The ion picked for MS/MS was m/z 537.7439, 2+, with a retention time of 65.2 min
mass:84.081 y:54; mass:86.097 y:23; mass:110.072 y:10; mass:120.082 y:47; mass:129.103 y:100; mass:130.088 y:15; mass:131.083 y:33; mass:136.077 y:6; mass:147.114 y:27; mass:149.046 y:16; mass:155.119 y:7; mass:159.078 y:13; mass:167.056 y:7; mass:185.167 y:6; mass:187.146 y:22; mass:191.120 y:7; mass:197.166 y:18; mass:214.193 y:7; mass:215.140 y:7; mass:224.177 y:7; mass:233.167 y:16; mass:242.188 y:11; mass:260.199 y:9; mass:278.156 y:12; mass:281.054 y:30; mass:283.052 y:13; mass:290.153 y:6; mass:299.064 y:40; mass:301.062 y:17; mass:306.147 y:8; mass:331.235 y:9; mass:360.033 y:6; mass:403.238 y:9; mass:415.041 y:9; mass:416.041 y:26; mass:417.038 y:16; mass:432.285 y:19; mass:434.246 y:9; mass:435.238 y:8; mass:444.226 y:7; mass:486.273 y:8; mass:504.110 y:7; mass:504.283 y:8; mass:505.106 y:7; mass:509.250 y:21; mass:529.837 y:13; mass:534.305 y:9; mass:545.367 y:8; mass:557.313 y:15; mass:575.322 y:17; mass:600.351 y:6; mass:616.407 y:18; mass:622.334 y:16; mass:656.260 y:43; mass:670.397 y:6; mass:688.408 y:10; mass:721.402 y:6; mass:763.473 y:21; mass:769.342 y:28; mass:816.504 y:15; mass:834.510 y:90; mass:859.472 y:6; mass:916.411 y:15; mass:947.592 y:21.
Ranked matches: {"SAFLC[Cysteinyl]GVMK": "90%"}
Theoretical neutral mass: 1073.4708 Da
Backbone bonds with an ion: 6 of 8
Residues whose order the peaks leave open: S1-A2, G6-V7
Ions assigned: [(84.081, "Imm-K-NH3"), (86.097, "Imm-L/I"), (120.082, "Imm-F"), (129.103, "y1-H2O"), (130.088, "y1-NH3"), (131.083, "a2"), (147.114, "y1"), (159.078, "b2"), (278.156, "y2"), (306.147, "b3"), (434.246, "y4"), (656.260, "y5"), (769.342, "y6"), (916.411, "y7")]

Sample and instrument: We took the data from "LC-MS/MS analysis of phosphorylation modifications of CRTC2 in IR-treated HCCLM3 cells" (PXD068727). The specimen is from Homo sapiens. Conditions of this sample: strain: HCCLM3; material: cells; treatment: ionizing irradiation; extract: CRTC2 pull-down, tryptic digest. Enzyme used for proteolysis: trypsin. Fragmentation by HCD; spectra measured on Orbitrap Eclipse.